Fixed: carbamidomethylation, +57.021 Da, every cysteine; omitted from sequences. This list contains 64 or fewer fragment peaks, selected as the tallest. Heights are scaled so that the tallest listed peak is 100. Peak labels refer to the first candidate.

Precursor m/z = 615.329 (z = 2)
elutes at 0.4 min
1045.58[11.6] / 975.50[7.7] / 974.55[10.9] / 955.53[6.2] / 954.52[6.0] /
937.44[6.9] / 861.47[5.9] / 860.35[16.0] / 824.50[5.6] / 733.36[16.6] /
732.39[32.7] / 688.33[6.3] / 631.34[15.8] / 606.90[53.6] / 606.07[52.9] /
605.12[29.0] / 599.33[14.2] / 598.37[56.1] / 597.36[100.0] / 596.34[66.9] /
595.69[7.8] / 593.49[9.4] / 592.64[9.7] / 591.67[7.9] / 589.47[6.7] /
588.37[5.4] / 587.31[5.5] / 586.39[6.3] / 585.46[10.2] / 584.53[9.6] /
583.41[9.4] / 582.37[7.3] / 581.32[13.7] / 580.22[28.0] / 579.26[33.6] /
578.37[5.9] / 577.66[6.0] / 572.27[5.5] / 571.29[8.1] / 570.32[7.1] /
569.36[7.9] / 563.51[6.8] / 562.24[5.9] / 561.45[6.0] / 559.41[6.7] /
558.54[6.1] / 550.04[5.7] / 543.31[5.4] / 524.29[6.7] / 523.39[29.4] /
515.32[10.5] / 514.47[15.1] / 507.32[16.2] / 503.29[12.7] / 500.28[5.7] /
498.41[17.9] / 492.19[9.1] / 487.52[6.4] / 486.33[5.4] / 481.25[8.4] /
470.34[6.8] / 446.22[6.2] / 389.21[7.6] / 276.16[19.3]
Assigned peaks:
- 606.07: parent-H2O^2+
- 732.39: y6
- 523.39: y9^2+
- 276.16: y2
- 498.41: b5
- 733.36: y6 M+1
- 860.35: y7
- 631.34: y5
- 599.33: b6
- 503.29: y4
- 1045.58: y9
- 974.55: y8
- 481.25: b5-NH3
- 571.29: a6
- 975.50: y8 M+1
- 389.21: y3
- 937.44: b9-NH3
- 954.52: b9
- 861.47: y7 M+1
- 486.33: y4-NH3
Top candidate: IAANQTQNITR, 0.99
Modified residues: none | Monoisotopic mass: 1228.6524 Da | Share of listed intensity explained: 32% | Backbone bonds with an ion: 8 of 10 | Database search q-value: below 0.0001 | Measured neutral mass: 1228.643 Da | Residues the ladder does not order: I1-A2, T10-R11

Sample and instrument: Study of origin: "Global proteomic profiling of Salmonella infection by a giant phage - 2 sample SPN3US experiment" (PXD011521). Proteins were proteolysed with trypsin. MS instrument: LTQ Orbitrap Velos. Fragment masses are of low resolution, good to about 0.5 m/z.